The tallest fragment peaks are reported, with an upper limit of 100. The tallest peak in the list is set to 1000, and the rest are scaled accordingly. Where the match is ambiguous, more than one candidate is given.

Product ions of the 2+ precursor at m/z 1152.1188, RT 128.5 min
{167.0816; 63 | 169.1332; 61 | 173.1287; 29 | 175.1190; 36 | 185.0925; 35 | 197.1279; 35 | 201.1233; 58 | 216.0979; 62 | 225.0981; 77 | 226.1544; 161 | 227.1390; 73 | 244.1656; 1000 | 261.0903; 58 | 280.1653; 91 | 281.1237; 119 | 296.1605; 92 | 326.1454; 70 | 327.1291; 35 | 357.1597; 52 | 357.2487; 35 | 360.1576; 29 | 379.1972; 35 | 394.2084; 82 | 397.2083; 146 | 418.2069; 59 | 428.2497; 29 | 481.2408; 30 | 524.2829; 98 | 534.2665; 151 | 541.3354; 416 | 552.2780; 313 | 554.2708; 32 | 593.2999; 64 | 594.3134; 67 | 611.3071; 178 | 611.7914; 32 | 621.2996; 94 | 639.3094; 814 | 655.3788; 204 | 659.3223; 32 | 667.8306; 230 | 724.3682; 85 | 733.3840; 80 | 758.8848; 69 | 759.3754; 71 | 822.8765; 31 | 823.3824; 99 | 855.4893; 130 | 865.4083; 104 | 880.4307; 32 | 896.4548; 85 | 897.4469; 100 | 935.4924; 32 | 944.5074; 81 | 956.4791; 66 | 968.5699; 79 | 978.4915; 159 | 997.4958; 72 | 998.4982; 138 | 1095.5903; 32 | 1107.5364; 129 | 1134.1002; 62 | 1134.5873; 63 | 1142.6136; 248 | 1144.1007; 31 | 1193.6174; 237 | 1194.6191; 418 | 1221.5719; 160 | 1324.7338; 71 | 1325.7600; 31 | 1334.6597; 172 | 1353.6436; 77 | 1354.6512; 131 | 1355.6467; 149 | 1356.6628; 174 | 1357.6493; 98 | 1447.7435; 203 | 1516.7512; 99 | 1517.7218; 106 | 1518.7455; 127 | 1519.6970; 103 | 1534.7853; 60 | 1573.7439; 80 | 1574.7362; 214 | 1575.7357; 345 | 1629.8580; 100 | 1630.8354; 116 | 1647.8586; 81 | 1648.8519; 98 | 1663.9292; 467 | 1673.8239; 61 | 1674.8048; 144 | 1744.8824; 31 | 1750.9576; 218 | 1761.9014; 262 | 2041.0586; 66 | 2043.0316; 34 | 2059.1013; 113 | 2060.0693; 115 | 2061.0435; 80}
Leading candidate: (carb)-ALSTHSPEIENLLSLNPSIPK (80%) or none of these (20%)
Annotated peaks:
226.15	y2-18
227.14	y2-17
244.17	y2
326.15	internal STH
357.25	y3
428.25	internal NLLS
541.34	y5
611.79	b11(2+)
655.38	y6
659.32	b12-18(2+)
759.38	b14-18(2+)
855.49	y8
935.49	y17-18(2+)
944.51	y17(2+)
968.57	y9
1324.73	y12
1518.75	b14-17
1630.84	b15-18
1648.85	b15
1663.93	y15
1744.88	b16-18
1750.96	y16
2043.03	b19-17
2060.07	b19

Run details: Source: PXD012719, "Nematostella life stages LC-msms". Sample origin: Nematostella vectensis. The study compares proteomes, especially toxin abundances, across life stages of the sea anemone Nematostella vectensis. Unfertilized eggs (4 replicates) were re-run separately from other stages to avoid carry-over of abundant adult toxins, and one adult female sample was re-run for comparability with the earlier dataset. Enzyme: trypsin. Instrument = Q Exactive; fragmentation = HCD.